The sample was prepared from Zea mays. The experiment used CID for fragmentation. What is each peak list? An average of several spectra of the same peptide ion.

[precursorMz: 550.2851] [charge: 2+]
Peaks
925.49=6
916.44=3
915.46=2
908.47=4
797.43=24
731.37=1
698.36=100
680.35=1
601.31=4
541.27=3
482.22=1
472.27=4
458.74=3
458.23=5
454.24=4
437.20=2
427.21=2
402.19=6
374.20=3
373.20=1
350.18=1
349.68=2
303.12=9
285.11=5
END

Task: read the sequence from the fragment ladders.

The 2+ precursor ion, m/z 550.2851, has neutral mass 1098.556 Da.

With water plus a proton (19.018) as the starting point, the y ladder from the C-terminus reads:
y? 373.20: +354.18 = an open gap
y? 472.27: +99.07 = V
y? 601.31: +129.04 = E
y? 698.36: +97.05 = P
y? 797.43: +99.07 = V
y? 925.49: +128.06 = Q
Spacing between the final y ion and MH+: 174.07 = tentatively S + S

The b ladder begins at 1.007 (a proton) and is read from the N-terminus:
b? 303.12: +302.11 = an open gap
b? 402.19: +99.07 = V

These singly charged ions give only part of the sequence: <gap 174.07>QVPEV<gap 354.18>.

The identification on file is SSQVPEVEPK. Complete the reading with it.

SS accounts for the 174.07 gap (calc. 174.064).
EPK accounts for the 354.18 gap (calc. 354.190).
Whole peptide: calculated 1098.556 Da, measured 1098.556.

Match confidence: high
Fragment assignments: 285.11 = b3-H2O; 303.12 = b3; 349.68 = y6(2+); 350.18 = y6(2+) iso1; 373.20 = y3; 374.20 = a4; 402.19 = b4; 454.24 = y8-H2O(2+); 472.27 = y4; 482.22 = b5-NH3; 541.27 = precursor-H2O(2+); 601.31 = y5; 680.35 = y6-H2O; 698.36 = y6; 797.43 = y7; 925.49 = y8